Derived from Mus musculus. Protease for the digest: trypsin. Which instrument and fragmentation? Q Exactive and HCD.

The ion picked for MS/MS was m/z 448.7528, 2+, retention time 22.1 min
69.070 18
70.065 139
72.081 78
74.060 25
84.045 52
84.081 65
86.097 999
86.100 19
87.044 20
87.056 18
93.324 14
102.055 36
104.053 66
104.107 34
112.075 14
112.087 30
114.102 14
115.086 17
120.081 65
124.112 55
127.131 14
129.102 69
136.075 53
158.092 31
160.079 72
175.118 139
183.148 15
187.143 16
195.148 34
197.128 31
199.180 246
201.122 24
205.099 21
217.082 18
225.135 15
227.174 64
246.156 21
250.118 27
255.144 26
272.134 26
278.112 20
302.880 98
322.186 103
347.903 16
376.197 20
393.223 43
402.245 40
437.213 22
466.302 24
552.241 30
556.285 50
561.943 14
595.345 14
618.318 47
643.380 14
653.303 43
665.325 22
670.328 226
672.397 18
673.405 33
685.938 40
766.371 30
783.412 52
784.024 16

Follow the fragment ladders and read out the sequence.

The precursor sits at m/z 448.7528 with charge 2+, so the neutral mass is 895.491 Da.

y ladder from the C-terminus, baseline water + proton = 19.018:
y1 175.118: +156.100 = R
y2 246.156: +71.038 = A
y3 393.223: +147.067 = F
y4 556.285: +163.062 = Y
y5 670.328: +114.043 = N
y6 783.412: +113.084 = L/I
Gap from the last y ion to MH+: 113.09 = L/I

The matching sequence is LLNYFAR, which has a calculated mass of 895.492 Da. The ladders do not distinguish L from I.

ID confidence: high, 99%
Assignments:
86.10,imm. L/I
87.06,imm. N
112.09,imm. R-NH3
120.08,imm. F
136.08,imm. Y
158.09,y1-NH3
175.12,y1
199.18,a2
227.17,b2
246.16,y2
250.12,int(NY-CO)
278.11,int(NY)
376.20,y3-NH3
393.22,y3
556.29,y4
653.30,y5-NH3
670.33,y5
783.41,y6